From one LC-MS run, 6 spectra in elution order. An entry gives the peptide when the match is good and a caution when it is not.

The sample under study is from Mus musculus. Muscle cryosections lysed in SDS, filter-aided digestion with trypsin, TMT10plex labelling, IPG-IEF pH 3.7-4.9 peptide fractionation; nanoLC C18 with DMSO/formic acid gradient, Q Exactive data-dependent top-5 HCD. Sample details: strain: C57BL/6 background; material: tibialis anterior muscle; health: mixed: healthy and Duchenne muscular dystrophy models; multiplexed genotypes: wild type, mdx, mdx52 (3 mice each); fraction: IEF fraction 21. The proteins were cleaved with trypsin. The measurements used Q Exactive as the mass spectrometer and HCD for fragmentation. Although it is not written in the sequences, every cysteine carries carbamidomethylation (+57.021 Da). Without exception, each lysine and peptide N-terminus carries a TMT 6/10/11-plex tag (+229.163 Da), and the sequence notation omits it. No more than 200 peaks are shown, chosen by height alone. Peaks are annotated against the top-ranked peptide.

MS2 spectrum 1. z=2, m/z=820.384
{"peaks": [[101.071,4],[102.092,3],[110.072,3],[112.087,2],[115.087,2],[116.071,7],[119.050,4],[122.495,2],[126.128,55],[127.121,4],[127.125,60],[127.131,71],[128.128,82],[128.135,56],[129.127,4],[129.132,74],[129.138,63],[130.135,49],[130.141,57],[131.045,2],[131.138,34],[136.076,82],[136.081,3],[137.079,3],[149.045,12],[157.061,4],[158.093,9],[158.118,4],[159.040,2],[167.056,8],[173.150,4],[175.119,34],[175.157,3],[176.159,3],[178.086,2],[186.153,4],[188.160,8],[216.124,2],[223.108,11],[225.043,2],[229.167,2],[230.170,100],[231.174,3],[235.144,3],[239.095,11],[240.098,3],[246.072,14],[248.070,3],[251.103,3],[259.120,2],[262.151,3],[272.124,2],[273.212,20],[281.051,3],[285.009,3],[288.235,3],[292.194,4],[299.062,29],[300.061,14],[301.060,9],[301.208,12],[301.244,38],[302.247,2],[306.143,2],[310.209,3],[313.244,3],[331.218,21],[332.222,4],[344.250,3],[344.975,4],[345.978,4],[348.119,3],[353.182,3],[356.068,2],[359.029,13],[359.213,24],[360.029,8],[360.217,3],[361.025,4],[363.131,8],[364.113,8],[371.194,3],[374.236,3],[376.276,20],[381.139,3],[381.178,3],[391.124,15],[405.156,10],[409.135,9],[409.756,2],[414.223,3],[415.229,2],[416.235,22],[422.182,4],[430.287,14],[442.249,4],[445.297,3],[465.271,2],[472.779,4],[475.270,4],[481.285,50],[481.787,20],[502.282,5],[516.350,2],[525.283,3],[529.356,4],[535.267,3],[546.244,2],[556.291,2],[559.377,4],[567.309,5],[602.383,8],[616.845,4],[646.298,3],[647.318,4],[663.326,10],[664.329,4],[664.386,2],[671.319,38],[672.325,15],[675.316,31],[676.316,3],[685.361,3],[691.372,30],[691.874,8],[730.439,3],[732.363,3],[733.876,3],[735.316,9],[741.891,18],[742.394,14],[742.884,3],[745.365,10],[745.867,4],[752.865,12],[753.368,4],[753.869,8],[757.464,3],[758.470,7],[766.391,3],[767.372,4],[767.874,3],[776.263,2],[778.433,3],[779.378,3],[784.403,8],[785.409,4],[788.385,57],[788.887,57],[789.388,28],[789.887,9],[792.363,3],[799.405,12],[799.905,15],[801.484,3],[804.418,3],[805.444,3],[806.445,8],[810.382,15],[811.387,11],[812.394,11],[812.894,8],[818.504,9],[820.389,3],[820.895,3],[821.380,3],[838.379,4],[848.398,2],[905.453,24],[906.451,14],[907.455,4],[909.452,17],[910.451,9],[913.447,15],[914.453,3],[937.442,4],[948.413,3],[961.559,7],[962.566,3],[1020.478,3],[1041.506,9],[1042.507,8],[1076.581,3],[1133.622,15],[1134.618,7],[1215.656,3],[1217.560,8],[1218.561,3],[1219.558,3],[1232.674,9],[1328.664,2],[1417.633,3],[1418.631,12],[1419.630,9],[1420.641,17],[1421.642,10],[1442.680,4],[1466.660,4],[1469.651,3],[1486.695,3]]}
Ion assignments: tag ion at 230.170, reporter at 128.128, reporter at 129.132, reporter at 127.131, reporter at 129.138, reporter at 127.125, reporter at 130.141, prec-64(2+) at 788.385, prec-64(2+) isotope at 788.887, reporter at 128.135, reporter at 126.128, reporter at 130.135, b4-64 at 671.319, y1 at 175.119, reporter at 131.138, prec-64(2+) 2nd isotope at 789.388, y7 at 905.453, b1 at 359.213, a1 at 331.218, b6-64 at 913.447, b4-64 isotope at 672.325, y7 isotope at 906.451, y5 at 663.326, y3-17 at 405.156, prec-64(2+) 3rd isotope at 789.887, y1-17 at 158.093, b4 at 735.316, b7-64 at 1041.506, b5-64 at 784.403, b7-64 isotope at 1042.507, y10-64 at 1217.560, b2-64 at 442.249, reporter at 129.127, b5-64 isotope at 785.409, immonium Q at 101.071, reporter at 127.121, y5 isotope at 664.329, a1 isotope at 332.222, y3 at 422.182, y7 2nd isotope at 907.455, prec(2+) isotope at 820.895, y10-64 isotope at 1218.561, y4 at 535.267, b6-64 isotope at 914.453, y2 at 262.151, y10-64 2nd isotope at 1219.558, tag ion isotope at 231.174, y8 at 1020.478, b1 isotope at 360.217, prec(2+) at 820.389, y6 at 792.363, y5-17 at 646.298, immonium R-17 at 112.087, b5 at 848.398, b3-64 at 556.291
Ranked matches:
- EM[+15.9949]NDIEQICSR (good)
Explained intensity: 52%
Bond coverage: 9 of 10

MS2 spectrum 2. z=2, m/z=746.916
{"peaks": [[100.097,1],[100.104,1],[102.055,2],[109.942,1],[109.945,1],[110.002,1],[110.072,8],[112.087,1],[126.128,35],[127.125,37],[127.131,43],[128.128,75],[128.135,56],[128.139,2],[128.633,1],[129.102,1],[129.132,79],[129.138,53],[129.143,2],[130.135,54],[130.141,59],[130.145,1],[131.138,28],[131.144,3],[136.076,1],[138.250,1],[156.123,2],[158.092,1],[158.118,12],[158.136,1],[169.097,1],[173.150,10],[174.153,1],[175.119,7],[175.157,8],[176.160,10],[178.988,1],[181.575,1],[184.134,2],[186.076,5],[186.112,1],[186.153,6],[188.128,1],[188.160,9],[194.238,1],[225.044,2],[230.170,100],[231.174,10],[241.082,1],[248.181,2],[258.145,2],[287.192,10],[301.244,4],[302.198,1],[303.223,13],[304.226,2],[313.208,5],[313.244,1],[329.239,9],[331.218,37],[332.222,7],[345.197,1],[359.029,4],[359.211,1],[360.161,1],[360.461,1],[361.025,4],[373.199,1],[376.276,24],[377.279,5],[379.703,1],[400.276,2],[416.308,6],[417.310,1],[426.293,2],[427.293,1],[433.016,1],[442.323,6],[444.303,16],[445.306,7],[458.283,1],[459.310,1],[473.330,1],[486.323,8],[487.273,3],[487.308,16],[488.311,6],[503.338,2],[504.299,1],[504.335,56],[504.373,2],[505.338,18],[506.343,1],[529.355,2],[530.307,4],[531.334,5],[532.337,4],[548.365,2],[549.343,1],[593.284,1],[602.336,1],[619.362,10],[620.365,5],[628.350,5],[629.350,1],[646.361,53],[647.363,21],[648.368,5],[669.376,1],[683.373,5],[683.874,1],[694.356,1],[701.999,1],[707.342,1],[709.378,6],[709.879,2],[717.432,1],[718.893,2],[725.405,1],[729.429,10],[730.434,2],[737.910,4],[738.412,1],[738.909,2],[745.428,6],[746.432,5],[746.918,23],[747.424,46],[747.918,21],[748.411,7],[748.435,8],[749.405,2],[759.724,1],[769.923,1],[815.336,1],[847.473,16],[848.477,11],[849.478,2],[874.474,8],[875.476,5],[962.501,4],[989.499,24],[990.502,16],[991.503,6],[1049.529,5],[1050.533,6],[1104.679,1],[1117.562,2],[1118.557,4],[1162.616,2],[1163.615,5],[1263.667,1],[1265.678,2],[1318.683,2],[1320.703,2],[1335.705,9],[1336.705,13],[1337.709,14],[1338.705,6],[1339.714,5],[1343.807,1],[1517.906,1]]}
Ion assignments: tag ion at 230.170, reporter at 129.132, reporter at 128.128, reporter at 130.141, y2 at 504.335, reporter at 128.135, reporter at 130.135, reporter at 129.138, b4 at 646.361, reporter at 127.131, reporter at 127.125, b1 at 331.218, reporter at 126.128, reporter at 131.138, y1 at 376.276, b7 at 989.499, prec(2+) at 746.918, b4 isotope at 647.363, y2 isotope at 505.338, b7 isotope at 990.502, y5 at 847.473, y2-17 at 487.308, b2 at 444.303, a1 at 303.223, y5 isotope at 848.477, tag ion isotope at 231.174, y3 at 619.362, b6 at 874.474, y2-18 at 486.323, b2 isotope at 445.306, b1 isotope at 332.222, y2-17 isotope at 488.311, a2 at 416.308, y7 isotope at 1050.533, b7 2nd isotope at 991.503, y7 at 1049.529, y3 isotope at 620.365, y1 isotope at 377.279, b4-18 at 628.350, b4 2nd isotope at 648.368, b3 at 531.334, b6 isotope at 875.476, prec-18(2+) at 737.910, y6 at 962.501, reporter at 131.144, immonium E at 102.055, reporter at 128.139, prec-18(2+) 2nd isotope at 738.909, b8 at 1117.562, a3 at 503.338, reporter at 129.143, b2-18 at 426.293, a1 isotope at 304.226, y8 at 1162.616, y5 2nd isotope at 849.478, prec-18(2+) isotope at 738.412, reporter at 130.145, y2 2nd isotope at 506.343, y3-17 at 602.336, b4-18 isotope at 629.350, a2 isotope at 417.310
Ranked matches:
- TLSDVEDQK (firm)
Explained intensity: 74%
Bond coverage: 7 of 8

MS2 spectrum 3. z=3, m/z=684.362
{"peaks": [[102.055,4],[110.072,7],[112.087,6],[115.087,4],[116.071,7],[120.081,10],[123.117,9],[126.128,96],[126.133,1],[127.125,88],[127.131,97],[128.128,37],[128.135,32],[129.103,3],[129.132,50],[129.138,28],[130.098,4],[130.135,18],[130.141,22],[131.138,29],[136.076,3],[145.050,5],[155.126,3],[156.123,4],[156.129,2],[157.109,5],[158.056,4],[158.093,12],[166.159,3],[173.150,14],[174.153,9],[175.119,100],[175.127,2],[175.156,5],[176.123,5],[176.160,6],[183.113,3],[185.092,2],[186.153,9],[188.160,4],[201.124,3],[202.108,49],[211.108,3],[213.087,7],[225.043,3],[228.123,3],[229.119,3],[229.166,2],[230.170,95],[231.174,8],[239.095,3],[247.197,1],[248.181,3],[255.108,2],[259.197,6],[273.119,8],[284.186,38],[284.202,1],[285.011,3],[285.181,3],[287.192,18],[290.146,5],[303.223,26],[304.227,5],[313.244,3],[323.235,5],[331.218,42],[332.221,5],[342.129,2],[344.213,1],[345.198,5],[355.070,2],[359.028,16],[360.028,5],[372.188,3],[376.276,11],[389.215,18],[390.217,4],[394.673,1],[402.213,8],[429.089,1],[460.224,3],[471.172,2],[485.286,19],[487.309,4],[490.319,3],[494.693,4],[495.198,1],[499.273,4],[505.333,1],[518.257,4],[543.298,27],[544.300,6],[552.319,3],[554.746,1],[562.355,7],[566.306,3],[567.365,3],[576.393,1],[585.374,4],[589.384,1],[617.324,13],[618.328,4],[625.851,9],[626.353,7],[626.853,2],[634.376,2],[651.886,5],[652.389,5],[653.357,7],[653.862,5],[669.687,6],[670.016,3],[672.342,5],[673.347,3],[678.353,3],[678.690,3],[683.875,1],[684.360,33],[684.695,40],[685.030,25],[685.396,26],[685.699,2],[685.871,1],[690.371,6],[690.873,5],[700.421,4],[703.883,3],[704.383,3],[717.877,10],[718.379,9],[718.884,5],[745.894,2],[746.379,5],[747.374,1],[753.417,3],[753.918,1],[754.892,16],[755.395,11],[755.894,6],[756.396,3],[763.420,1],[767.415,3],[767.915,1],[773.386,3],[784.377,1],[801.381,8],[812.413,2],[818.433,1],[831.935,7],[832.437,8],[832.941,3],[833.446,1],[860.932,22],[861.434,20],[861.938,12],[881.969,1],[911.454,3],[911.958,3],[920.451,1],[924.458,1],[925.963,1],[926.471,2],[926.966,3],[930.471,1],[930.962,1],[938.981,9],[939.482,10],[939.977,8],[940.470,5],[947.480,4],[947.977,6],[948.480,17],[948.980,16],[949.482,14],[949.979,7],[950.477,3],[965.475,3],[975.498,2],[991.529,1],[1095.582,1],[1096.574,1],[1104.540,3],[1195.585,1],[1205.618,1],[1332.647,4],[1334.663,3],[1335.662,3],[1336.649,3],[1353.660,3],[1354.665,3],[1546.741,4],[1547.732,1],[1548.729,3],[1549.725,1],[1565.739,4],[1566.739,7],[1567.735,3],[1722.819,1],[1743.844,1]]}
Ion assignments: y1 at 175.119, reporter at 127.131, reporter at 126.128, tag ion at 230.170, reporter at 127.125, reporter at 129.132, b1 at 331.218, prec(3+) isotope at 684.695, reporter at 128.128, prec(3+) at 684.360, reporter at 128.135, reporter at 131.138, reporter at 129.138, b3 at 543.298, a1 at 303.223, prec(3+) 2nd isotope at 685.030, reporter at 130.141, y12(2+) at 860.932, y12(2+) isotope at 861.434, reporter at 130.135, y3 at 389.215, y10(2+) at 754.892, y5 at 617.324, y12(2+) 2nd isotope at 861.938, y1-17 at 158.093, y10(2+) isotope at 755.395, b12(2+) isotope at 939.482, immonium F at 120.081, b8(2+) at 717.877, y8(2+) at 625.851, b8(2+) isotope at 718.379, b12(2+) at 938.981, y2-17 at 273.119, b5 at 801.381, b10(2+) isotope at 832.437, b12(2+) 2nd isotope at 939.977, tag ion isotope at 231.174, int PD at 213.087, b7(2+) at 653.357, y8(2+) isotope at 626.353, b10(2+) at 831.935, immonium R-17 at 112.087, y10(2+) 2nd isotope at 755.894, b3 isotope at 544.300, y9(2+) at 690.371, b7(2+) isotope at 653.862, y1-18 at 157.109, b8(2+) 2nd isotope at 718.884, b1 isotope at 332.221, a1 isotope at 304.227, y2 at 290.146, y9(2+) isotope at 690.873, b4 at 672.342, y1 isotope at 176.123, int KE at 487.309, immonium E at 102.055, y5 isotope at 618.328, y3 isotope at 390.217, y4 at 518.257, int EV-28 at 201.124, prec-18(3+) isotope at 678.690, int EV at 229.119, b10(2+) 2nd isotope at 832.941, b4 isotope at 673.347, y10(2+) 3rd isotope at 756.396, b9(2+) at 767.415, prec-18(3+) at 678.353, y7(2+) at 552.319, y3-17 at 372.188, a5 at 773.386, int EV-18 at 211.108, y8(2+) 2nd isotope at 626.853, int PDEEFK at 975.498, int PD-28 at 185.092, int PDE at 342.129, int PDEE at 471.172, y10-18(2+) at 745.894, y11(2+) at 812.413, int EFK at 634.376, int EEFK at 763.420, reporter at 126.133, b10(2+) 3rd isotope at 833.446, b9(2+) isotope at 767.915, int FK at 505.333, b12-17(2+) at 930.471
Ranked matches:
- TPDEEFKEVEVDR (firm)
Explained intensity: 69%
Bond coverage: 12 of 12

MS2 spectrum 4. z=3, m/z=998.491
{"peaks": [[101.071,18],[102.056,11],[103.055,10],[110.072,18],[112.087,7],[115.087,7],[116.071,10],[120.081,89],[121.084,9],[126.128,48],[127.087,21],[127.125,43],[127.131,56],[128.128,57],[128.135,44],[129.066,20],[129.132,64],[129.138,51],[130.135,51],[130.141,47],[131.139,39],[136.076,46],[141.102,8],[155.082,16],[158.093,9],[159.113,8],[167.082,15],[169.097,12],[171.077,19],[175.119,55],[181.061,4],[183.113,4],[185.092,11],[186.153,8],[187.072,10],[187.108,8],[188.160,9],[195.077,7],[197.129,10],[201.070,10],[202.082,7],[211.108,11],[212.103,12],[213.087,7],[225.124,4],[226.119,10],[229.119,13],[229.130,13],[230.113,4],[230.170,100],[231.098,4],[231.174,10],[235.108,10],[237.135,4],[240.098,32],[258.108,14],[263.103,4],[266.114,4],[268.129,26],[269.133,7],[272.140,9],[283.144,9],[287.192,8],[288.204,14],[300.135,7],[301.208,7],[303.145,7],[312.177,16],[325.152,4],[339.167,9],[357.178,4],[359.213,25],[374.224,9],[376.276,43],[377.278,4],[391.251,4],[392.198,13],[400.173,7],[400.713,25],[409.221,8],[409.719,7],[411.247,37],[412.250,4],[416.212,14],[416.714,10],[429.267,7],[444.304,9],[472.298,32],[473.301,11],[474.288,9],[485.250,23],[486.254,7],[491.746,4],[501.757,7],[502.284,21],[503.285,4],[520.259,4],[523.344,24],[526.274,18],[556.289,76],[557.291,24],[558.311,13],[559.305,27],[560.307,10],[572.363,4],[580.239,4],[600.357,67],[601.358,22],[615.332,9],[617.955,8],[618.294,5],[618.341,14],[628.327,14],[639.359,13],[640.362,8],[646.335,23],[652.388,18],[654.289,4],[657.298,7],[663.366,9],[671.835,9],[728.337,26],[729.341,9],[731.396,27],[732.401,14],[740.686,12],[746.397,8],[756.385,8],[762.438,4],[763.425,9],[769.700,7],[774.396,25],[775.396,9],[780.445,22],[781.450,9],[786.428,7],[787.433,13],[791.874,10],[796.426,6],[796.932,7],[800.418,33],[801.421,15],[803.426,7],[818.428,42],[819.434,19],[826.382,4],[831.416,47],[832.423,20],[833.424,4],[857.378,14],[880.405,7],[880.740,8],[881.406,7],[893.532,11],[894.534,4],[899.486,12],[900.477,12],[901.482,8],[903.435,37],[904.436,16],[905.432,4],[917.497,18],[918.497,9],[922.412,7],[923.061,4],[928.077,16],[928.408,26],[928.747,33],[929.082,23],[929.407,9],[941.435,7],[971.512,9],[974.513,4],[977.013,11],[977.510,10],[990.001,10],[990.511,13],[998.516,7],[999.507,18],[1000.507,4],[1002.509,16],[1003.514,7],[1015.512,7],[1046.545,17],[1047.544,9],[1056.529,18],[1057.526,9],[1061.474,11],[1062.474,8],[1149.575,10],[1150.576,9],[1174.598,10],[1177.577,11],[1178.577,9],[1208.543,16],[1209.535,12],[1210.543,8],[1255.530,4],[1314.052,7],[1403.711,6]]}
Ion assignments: tag ion at 230.170, immonium F at 120.081, b3 at 600.357, reporter at 129.132, reporter at 128.128, reporter at 127.131, y1 at 175.119, reporter at 130.135, reporter at 129.138, reporter at 126.128, reporter at 130.141, immonium Y at 136.076, reporter at 128.135, reporter at 127.125, b5 at 818.428, reporter at 131.139, y3 at 411.247, b5-18 at 800.418, b2 at 472.298, b4 at 731.396, b1 at 359.213, b3 isotope at 601.358, b5 isotope at 819.434, b6 at 917.497, immonium Q at 101.071, y4 at 526.274, immonium H at 110.072, b7 at 1046.545, y2 at 312.177, b5-18 isotope at 801.421, b4 isotope at 732.401, y5 at 639.359, y7 at 900.477, b6-18 at 899.486, y9 at 1177.577, b2 isotope at 473.301, immonium E at 102.056, b8 at 1174.598, tag ion isotope at 231.174, int VEQ-18 at 339.167, immonium F isotope at 121.084, b6 isotope at 918.497, y9 isotope at 1178.577, b7 isotope at 1047.544, a2 at 444.304, y1-17 at 158.093, y5 isotope at 640.362, y7 isotope at 901.482, y6 at 786.428, immonium R-17 at 112.087, int VEQ at 357.178, a3 at 572.363, y3 isotope at 412.250
Ranked matches:
- EIQMSVEQIDPSTEYNNFIDVHR (firm)
Explained intensity: 45%
Bond coverage: 16 of 22

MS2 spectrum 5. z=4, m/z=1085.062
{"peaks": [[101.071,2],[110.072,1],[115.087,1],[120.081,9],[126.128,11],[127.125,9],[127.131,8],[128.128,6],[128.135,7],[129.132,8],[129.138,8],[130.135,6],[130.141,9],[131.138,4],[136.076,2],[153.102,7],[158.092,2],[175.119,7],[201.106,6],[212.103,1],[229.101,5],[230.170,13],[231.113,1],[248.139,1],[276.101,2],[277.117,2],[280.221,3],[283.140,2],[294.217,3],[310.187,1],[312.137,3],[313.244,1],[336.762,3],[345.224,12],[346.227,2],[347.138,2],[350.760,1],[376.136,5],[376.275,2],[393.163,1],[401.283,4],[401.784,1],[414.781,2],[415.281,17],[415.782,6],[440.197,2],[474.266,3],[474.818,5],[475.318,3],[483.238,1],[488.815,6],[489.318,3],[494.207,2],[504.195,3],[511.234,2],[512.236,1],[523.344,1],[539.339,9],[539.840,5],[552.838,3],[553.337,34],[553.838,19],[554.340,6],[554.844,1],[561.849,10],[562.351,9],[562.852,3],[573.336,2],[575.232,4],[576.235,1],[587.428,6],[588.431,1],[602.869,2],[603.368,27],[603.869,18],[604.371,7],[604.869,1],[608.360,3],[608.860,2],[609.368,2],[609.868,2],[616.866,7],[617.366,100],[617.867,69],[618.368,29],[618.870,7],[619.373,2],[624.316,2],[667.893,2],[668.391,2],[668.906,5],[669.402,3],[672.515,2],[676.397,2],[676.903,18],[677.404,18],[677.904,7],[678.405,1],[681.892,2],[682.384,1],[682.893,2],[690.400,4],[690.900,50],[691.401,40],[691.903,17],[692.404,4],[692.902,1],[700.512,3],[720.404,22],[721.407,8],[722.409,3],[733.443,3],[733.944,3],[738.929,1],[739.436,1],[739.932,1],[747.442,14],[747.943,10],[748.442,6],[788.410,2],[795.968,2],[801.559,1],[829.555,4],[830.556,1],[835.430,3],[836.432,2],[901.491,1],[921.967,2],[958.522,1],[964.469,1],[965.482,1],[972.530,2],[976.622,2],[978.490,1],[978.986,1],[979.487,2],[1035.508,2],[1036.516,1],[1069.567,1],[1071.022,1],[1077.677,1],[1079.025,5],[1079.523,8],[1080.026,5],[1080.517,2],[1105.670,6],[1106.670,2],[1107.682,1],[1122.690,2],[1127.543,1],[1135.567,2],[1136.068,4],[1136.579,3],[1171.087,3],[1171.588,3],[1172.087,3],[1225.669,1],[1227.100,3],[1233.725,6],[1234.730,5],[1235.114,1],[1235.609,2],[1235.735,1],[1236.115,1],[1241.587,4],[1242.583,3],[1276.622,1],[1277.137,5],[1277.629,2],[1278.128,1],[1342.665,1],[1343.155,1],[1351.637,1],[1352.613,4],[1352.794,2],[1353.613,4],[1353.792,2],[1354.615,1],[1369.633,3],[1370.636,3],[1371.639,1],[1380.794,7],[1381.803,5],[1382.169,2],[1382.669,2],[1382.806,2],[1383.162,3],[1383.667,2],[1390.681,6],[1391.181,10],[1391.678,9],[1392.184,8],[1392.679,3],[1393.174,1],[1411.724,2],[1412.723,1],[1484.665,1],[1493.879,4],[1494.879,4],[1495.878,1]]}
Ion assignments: b6(2+) at 617.366, b6(2+) isotope at 617.867, b7(2+) at 690.900, b7(2+) isotope at 691.401, b5(2+) at 553.337, b6(2+) 2nd isotope at 618.368, y6 at 720.404, b5(2+) isotope at 553.838, b3(2+) at 415.281, b7(2+) 2nd isotope at 691.903, b8(2+) at 747.442, tag ion at 230.170, y3 at 345.224, reporter at 126.128, b8(2+) isotope at 747.943, reporter at 130.141, immonium F at 120.081, reporter at 127.125, reporter at 129.138, reporter at 129.132, reporter at 127.131, y6 isotope at 721.407, y17(2+) isotope at 1079.523, y1 at 175.119, reporter at 128.135, b6(2+) 3rd isotope at 618.870, b7 at 1380.794, b4(2+) at 488.815, b5 at 1105.670, b3(2+) isotope at 415.782, reporter at 128.128, b6 at 1233.725, b1 at 587.428, b5(2+) 2nd isotope at 554.340, b8(2+) 2nd isotope at 748.442, reporter at 130.135, y17(2+) 2nd isotope at 1080.026, b7 isotope at 1381.803, int PM[+15.9949]M at 376.136, y17(2+) at 1079.025, b6 isotope at 1234.730, b7(2+) 3rd isotope at 692.404, b8 at 1493.879, y18(2+) isotope at 1136.068, reporter at 131.138, b8 isotope at 1494.879, b3 at 829.555, y12-17 isotope at 1353.613, y12-17 at 1352.613, int PM[+15.9949]MQA at 575.232, y11 at 1241.587, y12 isotope at 1370.636, y19(2+) isotope at 1171.588, y12 at 1369.633, y11 isotope at 1242.583, b4(2+) isotope at 489.318, y18(2+) 2nd isotope at 1136.579, y19(2+) 2nd isotope at 1172.087, b2 at 700.512, y4 at 474.266, int PM[+15.9949]MQ at 504.195, y19(2+) at 1171.087, y7 at 835.430, b1(2+) at 294.217, y6 2nd isotope at 722.409, b6-18(2+) at 608.360, b6-18(2+) isotope at 608.860, immonium Q at 101.071, a7 at 1352.794, y18(2+) at 1135.567, b5 isotope at 1106.670, y20(2+) isotope at 1235.609, b7-18(2+) at 681.892, y5 at 573.336, y7 isotope at 836.432, b9(2+) at 795.968, b4 at 976.622, y1-17 at 158.092, immonium Y at 136.076, y16(2+) at 1035.508, y3 isotope at 346.227, b7 2nd isotope at 1382.806, a7 isotope at 1353.792, a2 at 672.515, y15(2+) 2nd isotope at 979.487, int EF at 277.117, b3 isotope at 830.556, y15(2+) isotope at 978.986, b1 isotope at 588.431, y12-18 at 1351.637, y12 2nd isotope at 1371.639, y12-17 2nd isotope at 1354.615, y15(2+) at 978.490, y9 at 1127.543, b6 2nd isotope at 1235.735, int PM[+15.9949]MQA isotope at 576.235, y8 at 964.469, a3 at 801.559, b7-17(2+) at 682.384, b8-17(2+) at 738.929, b8-17(2+) isotope at 739.436, y20(2+) 2nd isotope at 1236.115, y20(2+) at 1235.114, b5(2+) 3rd isotope at 554.844, b2(2+) at 350.760, b5 2nd isotope at 1107.682, y13 at 1484.665, b8 2nd isotope at 1495.878, a5 at 1077.677, b8-17(2+) 2nd isotope at 739.932
Ranked matches:
- KIEFEQFLPM[+15.9949]MQAISNNKDQGGYEDFVEGLR (tentative)
- KIEFEQFLPMM[+15.9949]QAISNNKDQGGYEDFVEGLR (tentative)
The fragments leave the site open.

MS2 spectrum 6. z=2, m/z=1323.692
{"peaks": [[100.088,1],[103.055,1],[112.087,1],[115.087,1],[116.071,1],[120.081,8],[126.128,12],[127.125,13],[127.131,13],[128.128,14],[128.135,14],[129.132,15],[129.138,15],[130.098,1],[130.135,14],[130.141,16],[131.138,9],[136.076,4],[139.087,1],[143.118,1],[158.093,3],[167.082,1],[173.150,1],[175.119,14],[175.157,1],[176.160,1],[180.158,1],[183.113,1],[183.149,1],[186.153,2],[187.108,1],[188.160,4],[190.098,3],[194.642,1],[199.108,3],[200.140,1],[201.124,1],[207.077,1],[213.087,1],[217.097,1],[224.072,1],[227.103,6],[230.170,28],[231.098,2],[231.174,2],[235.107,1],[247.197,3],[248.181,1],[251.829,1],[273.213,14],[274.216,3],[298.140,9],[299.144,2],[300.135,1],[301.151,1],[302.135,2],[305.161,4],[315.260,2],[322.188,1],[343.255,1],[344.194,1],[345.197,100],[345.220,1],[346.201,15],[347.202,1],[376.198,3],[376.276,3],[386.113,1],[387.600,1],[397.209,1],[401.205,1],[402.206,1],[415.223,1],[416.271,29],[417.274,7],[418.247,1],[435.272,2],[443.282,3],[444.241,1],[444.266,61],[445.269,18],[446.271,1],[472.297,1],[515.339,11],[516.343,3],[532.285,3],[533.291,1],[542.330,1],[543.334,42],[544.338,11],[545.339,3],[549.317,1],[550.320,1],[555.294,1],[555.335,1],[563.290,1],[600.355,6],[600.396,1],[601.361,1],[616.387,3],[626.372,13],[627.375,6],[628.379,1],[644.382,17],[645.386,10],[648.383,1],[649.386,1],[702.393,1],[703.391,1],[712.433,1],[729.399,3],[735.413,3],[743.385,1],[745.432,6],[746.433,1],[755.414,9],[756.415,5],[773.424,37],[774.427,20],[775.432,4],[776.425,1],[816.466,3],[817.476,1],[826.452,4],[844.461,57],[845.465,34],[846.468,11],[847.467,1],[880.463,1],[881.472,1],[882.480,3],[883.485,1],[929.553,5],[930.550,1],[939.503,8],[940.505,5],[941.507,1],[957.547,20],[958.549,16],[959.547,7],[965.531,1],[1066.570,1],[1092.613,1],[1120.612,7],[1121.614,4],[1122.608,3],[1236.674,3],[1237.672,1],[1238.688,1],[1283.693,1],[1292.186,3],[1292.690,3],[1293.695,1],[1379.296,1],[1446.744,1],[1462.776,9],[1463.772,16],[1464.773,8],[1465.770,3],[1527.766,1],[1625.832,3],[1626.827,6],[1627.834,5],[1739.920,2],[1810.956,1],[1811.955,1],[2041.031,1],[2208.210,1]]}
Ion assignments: b1 at 345.197, b2 at 444.266, b6 at 844.461, b3 at 543.334, b5 at 773.424, b6 isotope at 845.465, a2 at 416.271, tag ion at 230.170, b5 isotope at 774.427, b7 at 957.547, b2 isotope at 445.269, b4 at 644.382, reporter at 130.141, b7 isotope at 958.549, reporter at 129.132, reporter at 129.138, b1 isotope at 346.201, reporter at 130.135, reporter at 128.128, reporter at 128.135, y1 at 175.119, reporter at 127.131, b4-18 at 626.372, reporter at 127.125, reporter at 126.128, b6 2nd isotope at 846.468, b3 isotope at 544.338, a3 at 515.339, b4 isotope at 645.386, b5-18 at 755.414, y13-64 at 1462.776, int PEA at 298.140, reporter at 131.138, immonium F at 120.081, a2 isotope at 417.274, b8 at 1120.612, b7 2nd isotope at 959.547, a5 at 745.432, y14-64 isotope at 1626.827, b4-18 isotope at 627.375, int PE at 227.103, b5-18 isotope at 756.415, a7 at 929.553, y14-64 2nd isotope at 1627.834, b8 isotope at 1121.614, b5 2nd isotope at 775.432, immonium Y at 136.076, b6-18 at 826.452, y2-17 at 305.161, int PE-28 at 199.108, y14-64 at 1625.832, a3 isotope at 516.343, b8 2nd isotope at 1122.608, y1-17 at 158.093, y7 at 882.480, a6 at 816.466, y6 at 735.413, a4 at 616.387, y4-17 at 532.285, y11-64 at 1236.674, b3 2nd isotope at 545.339, y3 at 435.272, int PEA isotope at 299.144, int TE at 231.098, int TEA at 302.135, tag ion isotope at 231.174, y2 at 322.188, y5 at 648.383, y4 at 549.317, a5 isotope at 746.433, y9-64 at 1066.570, a7 isotope at 930.550, y4-17 isotope at 533.291, b1 2nd isotope at 347.202, a8 at 1092.613, y7 isotope at 883.485, int VTEA at 401.205, int VT-18 at 183.113, int PEAV at 397.209, int VT at 201.124, b6 3rd isotope at 847.467, b2 2nd isotope at 446.271, int SVN at 301.151, b4-18 2nd isotope at 628.379, y5 isotope at 649.386, y11-64 isotope at 1237.672, immonium R-17 at 112.087, int TE-18 at 213.087, y4 isotope at 550.320, y3-17 at 418.247, int SV at 187.108, int FS-18 at 217.097, a6 isotope at 817.476, int FS at 235.107
Ranked matches:
- DVVTEAIYPEAVTM[+15.9949]FSVNLFR (firm)
Explained intensity: 86%
Bond coverage: 15 of 20